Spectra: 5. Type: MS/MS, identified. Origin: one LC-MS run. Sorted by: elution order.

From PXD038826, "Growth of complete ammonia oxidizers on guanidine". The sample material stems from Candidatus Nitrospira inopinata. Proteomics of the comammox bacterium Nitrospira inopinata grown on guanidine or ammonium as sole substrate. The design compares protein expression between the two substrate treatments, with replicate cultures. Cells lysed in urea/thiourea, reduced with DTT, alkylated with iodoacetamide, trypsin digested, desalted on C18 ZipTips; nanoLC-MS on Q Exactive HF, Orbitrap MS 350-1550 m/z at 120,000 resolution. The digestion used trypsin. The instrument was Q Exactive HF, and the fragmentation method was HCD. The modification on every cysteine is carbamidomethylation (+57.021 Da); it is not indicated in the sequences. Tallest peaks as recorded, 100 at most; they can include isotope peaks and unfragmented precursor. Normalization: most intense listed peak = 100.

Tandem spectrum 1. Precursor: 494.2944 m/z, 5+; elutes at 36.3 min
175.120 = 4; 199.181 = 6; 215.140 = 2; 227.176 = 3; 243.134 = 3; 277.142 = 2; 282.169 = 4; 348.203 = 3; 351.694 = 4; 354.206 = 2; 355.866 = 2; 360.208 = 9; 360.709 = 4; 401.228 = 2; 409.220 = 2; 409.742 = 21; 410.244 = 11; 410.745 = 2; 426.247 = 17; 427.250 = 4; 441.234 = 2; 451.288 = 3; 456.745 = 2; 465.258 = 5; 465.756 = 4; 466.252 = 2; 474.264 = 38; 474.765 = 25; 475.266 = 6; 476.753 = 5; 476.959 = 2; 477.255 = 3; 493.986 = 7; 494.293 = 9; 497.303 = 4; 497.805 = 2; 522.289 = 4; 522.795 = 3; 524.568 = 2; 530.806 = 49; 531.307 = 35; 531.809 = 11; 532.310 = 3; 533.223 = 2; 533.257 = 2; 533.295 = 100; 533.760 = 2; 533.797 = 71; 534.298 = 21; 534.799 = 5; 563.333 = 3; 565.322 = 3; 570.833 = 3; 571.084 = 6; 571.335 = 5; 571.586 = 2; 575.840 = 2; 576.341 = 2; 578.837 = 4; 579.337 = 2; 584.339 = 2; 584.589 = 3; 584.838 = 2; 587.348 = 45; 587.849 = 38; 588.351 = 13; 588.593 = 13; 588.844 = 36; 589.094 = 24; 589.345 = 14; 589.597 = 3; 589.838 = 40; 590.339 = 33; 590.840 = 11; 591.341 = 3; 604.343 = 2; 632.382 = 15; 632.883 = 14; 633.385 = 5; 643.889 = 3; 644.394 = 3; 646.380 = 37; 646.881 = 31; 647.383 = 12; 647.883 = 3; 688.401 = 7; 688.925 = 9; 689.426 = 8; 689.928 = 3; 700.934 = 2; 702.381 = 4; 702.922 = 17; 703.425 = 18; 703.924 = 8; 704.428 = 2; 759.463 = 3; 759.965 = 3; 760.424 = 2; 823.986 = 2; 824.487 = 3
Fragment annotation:
- y1, 175.12
- y4, 426.25
- y6++, 360.21
- y7++, 409.74
- y8++, 474.26
- y9++, 530.81
- y9+++, 354.21
- y10++, 587.35
- y11++, 643.89
- b10++, 533.30
- b10+++, 355.87
- b11++, 589.84
- b12++, 646.38
- b13++, 702.92
- b14++, 759.46
- b15++, 823.99
- y4-NH3, 409.22
- y5-NH3, 565.32
- y6-NH3, 702.38
- y6-NH3++, 351.69
- y7-NH3++, 401.23
- y8-H2O++, 465.26
- y9-NH3++, 522.29
- y10-NH3++, 578.84
- II-CO internal, 199.18
- LE-CO internal, 215.14
- II internal, 227.18
- LE internal, 243.13
- y6++ iso1, 360.71
- y7++ iso1, 410.24
- y7++ iso2, 410.75
- y4 iso1, 427.25
- y8-H2O++ iso1, 465.76
- y8++ iso1, 474.77
- y8++ iso2, 475.27
- y9-NH3++ iso1, 522.80
- y9++ iso1, 531.31
- y9++ iso2, 531.81
- y9++ iso3, 532.31
- b10++ iso1, 533.80
- b10++ iso2, 534.30
- b10++ iso3, 534.80
- y10-NH3++ iso1, 579.34
- y10++ iso1, 587.85
- y10++ iso2, 588.35
- b11++ iso1, 590.34
- b11++ iso2, 590.84
- b11++ iso3, 591.34
- y11++ iso1, 644.39
- b12++ iso1, 646.88
- b12++ iso2, 647.38
- b12++ iso3, 647.88
- b13++ iso1, 703.43
- b13++ iso2, 703.92
- b13++ iso3, 704.43
- b14++ iso1, 759.97
- b15++ iso1, 824.49
Potential peptides: {"IAADRLRPGDIILLEVHRPGPR as its M+3 isotope": "99%"}
Intensity explained: 77%
Species: Candidatus Nitrospira
Observed mass: 2466.436 Da (M+3 peak)
Residues whose order the peaks leave open: I1-D10, H17-R18, P19-P21

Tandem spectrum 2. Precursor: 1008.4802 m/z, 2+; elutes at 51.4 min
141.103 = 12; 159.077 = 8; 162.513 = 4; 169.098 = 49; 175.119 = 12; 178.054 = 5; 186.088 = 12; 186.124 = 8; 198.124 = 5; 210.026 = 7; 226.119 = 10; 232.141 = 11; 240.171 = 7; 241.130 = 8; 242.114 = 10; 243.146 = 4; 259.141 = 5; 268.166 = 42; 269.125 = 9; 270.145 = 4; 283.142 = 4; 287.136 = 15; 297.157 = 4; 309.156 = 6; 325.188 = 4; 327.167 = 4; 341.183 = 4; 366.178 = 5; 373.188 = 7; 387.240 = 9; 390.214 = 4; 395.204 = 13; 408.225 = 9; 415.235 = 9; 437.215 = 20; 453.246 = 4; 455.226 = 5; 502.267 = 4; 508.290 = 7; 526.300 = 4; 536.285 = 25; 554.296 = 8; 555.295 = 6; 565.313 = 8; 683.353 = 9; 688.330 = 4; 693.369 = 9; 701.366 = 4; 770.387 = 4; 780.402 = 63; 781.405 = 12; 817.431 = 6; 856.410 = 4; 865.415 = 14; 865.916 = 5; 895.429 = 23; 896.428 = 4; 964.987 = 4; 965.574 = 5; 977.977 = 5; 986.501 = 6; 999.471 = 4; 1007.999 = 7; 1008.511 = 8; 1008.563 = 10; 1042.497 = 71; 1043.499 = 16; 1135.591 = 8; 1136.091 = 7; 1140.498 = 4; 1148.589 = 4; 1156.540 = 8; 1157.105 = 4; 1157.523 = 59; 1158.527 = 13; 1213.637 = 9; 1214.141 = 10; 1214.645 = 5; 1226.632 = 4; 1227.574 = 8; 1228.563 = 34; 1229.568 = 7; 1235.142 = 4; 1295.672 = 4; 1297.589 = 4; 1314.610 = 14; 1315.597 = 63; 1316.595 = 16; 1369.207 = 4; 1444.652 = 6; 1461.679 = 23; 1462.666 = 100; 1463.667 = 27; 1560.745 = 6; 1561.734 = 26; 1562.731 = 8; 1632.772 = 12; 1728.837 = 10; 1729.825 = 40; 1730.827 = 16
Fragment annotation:
- y1, 175.12
- y2, 232.14
- y3, 395.20
- y4, 508.29
- y5, 565.31
- y7, 693.37
- y8, 780.40
- y9, 895.43
- y10, 1042.50
- y11, 1157.52
- y12, 1228.56
- y13, 1315.60
- y14, 1462.67
- y15, 1561.73
- y16, 1632.77
- y17, 1729.83
- y17++, 865.42
- b3, 186.09
- b4, 287.14
- b6, 455.23
- b7, 554.30
- b8, 701.37
- y11-NH3, 1140.50
- y13-H2O, 1297.59
- y14-H2O, 1444.65
- y17-H2O++, 856.41
- b4-H2O, 269.13
- b5-H2O, 366.18
- b6-H2O, 437.22
- b7-H2O, 536.29
- b8-H2O, 683.35
- b9-H2O, 770.39
- a4, 259.14
- a7, 526.30
- prec-H2O++, 999.47
- PA-CO internal, 141.10
- GT internal, 159.08
- PA internal, 169.10
- PAV internal, 268.17
- TPA internal, 270.15
- AGTP internal, 327.17
- PAVF internal, 415.24
- PAVFS internal, 502.27
- y8 iso1, 781.41
- y17++ iso1, 865.92
- y9 iso1, 896.43
- y10 iso1, 1043.50
- y11 iso1, 1158.53
- y12 iso1, 1229.57
- y13 iso1, 1316.60
- y14 iso1, 1463.67
- y15 iso1, 1562.73
- y17 iso1, 1730.83
Potential peptides: {"GAGTPAVFSAN[+0.9840]FDSGAGLYGR": "99%"}
Intensity explained: 76%
Species: Candidatus Nitrospira
Observed mass: 2014.946 Da
Residues whose order the peaks leave open: G1-G3, G15-A16

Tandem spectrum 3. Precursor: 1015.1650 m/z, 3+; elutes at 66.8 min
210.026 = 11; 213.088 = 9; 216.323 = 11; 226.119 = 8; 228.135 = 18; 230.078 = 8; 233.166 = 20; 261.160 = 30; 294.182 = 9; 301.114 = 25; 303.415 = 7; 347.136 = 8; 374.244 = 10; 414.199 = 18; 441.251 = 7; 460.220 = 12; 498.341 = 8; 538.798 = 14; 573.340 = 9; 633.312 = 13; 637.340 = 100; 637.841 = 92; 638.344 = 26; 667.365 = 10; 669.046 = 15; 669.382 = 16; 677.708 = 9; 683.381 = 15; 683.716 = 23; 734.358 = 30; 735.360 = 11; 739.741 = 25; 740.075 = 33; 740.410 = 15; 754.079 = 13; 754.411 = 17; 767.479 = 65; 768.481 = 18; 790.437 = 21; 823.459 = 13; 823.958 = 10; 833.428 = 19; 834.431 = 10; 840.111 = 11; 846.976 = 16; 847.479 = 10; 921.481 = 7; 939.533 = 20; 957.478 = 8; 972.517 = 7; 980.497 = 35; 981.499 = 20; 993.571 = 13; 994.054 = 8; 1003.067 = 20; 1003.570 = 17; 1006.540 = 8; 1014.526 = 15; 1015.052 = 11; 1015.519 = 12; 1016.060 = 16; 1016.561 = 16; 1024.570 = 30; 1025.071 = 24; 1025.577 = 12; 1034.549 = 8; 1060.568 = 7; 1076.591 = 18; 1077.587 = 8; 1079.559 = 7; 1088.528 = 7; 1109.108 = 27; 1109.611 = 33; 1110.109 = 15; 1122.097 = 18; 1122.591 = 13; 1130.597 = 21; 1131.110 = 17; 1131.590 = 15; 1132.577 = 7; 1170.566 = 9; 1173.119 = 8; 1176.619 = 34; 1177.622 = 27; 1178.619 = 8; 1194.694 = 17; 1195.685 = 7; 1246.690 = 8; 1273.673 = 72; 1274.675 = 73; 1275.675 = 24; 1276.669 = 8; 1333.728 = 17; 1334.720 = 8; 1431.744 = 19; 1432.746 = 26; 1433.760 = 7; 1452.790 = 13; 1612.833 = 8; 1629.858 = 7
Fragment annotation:
- y5, 633.31
- y6, 734.36
- y7, 833.43
- y8, 980.50
- y9, 1079.56
- y10, 1176.62
- y11, 1273.67
- y11++, 637.34
- y13, 1431.74
- b2, 261.16
- b3, 374.24
- b6, 573.34
- a2, 233.17
- GN[+0.9840]G internal, 230.08
- PPV internal, 294.18
- PPVF internal, 441.25
- y11++ iso1, 637.84
- y11++ iso2, 638.34
- y6 iso1, 735.36
- y7 iso1, 834.43
- y8 iso1, 981.50
- y10 iso1, 1177.62
- y10 iso2, 1178.62
- y11 iso1, 1274.68
- y11 iso2, 1275.68
- y11 iso3, 1276.67
- y13 iso1, 1432.75
- y13 iso2, 1433.76
Potential peptides: {"FIIAGADSGN[+0.9840]GTYAGDVGTPPVFVTGTNWR as its M+2 isotope": "90%"}
Intensity explained: 41%
Species: Candidatus Nitrospira
Observed mass: 3042.473 Da (M+2 peak)
Residues whose order the peaks leave open: F1-I2, A4-A6, D7-V17, G18-T19, G26-R30

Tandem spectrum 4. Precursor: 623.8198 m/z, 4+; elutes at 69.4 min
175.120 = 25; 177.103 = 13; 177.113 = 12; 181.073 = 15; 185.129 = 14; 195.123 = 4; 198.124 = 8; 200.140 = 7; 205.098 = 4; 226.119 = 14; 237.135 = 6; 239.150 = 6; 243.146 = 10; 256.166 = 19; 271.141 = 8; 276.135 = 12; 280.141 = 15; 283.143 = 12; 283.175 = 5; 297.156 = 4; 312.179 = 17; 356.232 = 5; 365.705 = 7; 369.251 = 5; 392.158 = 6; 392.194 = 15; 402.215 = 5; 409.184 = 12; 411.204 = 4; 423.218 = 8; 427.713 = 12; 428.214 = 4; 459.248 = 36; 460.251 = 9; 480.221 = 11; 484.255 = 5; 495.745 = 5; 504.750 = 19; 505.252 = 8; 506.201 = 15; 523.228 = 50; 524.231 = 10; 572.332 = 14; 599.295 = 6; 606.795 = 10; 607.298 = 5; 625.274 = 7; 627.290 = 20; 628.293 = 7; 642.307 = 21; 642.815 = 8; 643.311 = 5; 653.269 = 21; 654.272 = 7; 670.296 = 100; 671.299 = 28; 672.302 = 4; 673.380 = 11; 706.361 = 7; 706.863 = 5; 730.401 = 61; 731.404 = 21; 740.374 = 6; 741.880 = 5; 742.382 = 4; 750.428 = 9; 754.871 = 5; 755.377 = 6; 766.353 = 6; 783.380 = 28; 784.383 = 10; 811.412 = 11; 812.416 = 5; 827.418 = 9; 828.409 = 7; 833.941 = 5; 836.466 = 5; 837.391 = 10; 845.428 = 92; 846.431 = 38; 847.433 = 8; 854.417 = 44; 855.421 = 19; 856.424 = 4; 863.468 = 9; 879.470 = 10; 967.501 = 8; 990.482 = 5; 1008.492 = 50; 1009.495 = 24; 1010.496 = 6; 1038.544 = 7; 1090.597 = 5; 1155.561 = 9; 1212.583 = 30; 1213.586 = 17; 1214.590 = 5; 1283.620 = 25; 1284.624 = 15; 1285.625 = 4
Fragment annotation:
- y1, 175.12
- y2, 312.18
- y3, 459.25
- b2, 237.14
- b4, 480.22
- b5, 627.29
- b6, 740.37
- b7, 854.42
- b7++, 427.71
- b8, 967.50
- b8++, 484.26
- b9, 1038.54
- b7-NH3, 837.39
- a5, 599.30
- b7++ iso1, 428.21
- y3 iso1, 460.25
- b5 iso1, 628.29
- b7 iso1, 855.42
- b7 iso2, 856.42
Potential peptides: {"HVENFLNLARLGFFDGTTFHR as its M+1 isotope": "90%"}
Intensity explained: 18%
Species: Candidatus Nitrospira
Observed mass: 2491.250 Da (M+1 peak)
Residues whose order the peaks leave open: H1-V2, E3-N4, R10-T18

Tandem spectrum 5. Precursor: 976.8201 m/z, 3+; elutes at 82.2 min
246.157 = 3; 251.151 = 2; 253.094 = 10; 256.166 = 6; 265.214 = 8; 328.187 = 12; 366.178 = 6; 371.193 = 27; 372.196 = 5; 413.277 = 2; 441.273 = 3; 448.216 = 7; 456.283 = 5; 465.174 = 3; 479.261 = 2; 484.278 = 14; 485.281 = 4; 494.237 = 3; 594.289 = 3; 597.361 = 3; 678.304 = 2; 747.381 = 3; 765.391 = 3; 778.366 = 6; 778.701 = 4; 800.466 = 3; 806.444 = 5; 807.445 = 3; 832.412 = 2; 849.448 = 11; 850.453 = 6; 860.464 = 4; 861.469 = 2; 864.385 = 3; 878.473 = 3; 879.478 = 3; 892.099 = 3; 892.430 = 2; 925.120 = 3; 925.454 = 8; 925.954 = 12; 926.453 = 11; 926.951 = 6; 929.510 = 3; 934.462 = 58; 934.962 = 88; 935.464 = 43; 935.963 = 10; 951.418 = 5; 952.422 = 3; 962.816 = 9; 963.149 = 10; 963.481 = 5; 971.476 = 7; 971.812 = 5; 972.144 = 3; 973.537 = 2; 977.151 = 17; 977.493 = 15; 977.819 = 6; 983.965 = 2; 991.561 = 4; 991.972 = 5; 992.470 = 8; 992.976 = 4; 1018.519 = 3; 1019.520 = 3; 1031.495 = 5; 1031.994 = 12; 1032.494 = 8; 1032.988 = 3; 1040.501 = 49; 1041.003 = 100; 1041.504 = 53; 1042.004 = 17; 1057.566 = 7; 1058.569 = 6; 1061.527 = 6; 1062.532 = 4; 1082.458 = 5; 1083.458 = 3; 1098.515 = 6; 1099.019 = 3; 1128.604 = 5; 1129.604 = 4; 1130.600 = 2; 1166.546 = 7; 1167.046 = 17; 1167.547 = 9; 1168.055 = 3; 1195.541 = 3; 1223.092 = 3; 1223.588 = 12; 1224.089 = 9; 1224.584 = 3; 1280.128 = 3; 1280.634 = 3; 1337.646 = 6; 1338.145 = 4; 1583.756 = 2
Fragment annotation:
- y4, 448.22
- y6, 678.30
- y7, 864.39
- y8, 951.42
- y9, 1082.46
- y10, 1195.54
- y14, 1583.76
- y16++, 934.46
- y17++, 991.97
- y18++, 1040.50
- y20++, 1166.55
- y21++, 1223.09
- b2, 256.17
- b3, 371.19
- b4, 484.28
- b5, 597.36
- b7, 849.45
- b9, 1061.53
- y16-H2O++, 925.45
- y16-NH3++, 925.95
- y18-H2O++, 1031.50
- y18-NH3++, 1031.99
- a4, 456.28
- VDI internal, 328.19
- LHD internal, 366.18
- VDIL internal, 441.27
- HDPD internal, 465.17
- DILH internal, 479.26
- b3 iso1, 372.20
- b4 iso1, 485.28
- b7 iso1, 850.45
- y16-NH3++ iso1, 926.45
- y16-NH3++ iso2, 926.95
- y16++ iso1, 934.96
- y16++ iso2, 935.46
- y16++ iso3, 935.96
- y8 iso1, 952.42
- y17++ iso1, 992.47
- y17++ iso2, 992.98
- y18-NH3++ iso1, 1032.49
- y18-NH3++ iso2, 1032.99
- y18++ iso1, 1041.00
- y18++ iso2, 1041.50
- y18++ iso3, 1042.00
- b9 iso1, 1062.53
- y9 iso1, 1083.46
- y20++ iso1, 1167.05
- y20++ iso2, 1167.55
- y20++ iso3, 1168.06
Potential peptides: {"[+43.0058]-LVDILHDPDQRFAGLLMSWTESGER": "85%"}
Intensity explained: 73%
Species: Candidatus Nitrospira
Observed mass: 2927.438 Da
Residues whose order the peaks leave open: L1-V2, H6-D7, Q10-R11, F12-L15, T20-E21, S22-R25